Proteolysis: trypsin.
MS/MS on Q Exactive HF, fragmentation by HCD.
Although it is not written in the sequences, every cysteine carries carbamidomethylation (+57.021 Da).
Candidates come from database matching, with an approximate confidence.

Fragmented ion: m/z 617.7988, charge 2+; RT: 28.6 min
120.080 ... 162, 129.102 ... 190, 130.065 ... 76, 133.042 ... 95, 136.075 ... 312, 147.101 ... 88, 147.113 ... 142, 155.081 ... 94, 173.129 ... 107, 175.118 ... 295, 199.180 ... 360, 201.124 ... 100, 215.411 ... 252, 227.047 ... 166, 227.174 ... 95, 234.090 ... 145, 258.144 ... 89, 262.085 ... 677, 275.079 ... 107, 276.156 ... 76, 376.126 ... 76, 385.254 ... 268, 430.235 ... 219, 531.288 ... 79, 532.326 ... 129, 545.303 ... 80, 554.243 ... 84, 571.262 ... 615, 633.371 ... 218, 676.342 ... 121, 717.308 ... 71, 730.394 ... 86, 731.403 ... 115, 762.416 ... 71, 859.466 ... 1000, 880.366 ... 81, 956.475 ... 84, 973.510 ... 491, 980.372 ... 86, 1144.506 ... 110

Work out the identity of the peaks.
y(1)+ +R 175.118
y(3)+ +PL 385.254
y(4)+ +F 532.326
y(5)+ +T 633.371
y(6)+ +E 762.416
y(7)+ +P 859.466
y(7)++ 430.235
y(8)+ +N 973.510
b(2)+ +TC 262.085
b(3)+ +N 376.126
y(8)-NH3+ 956.475
a(2)+ 234.090
internal-CN 275.079
imm F 120.080
imm C(cam) 133.042

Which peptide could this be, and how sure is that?
TCNPETFPLR 99%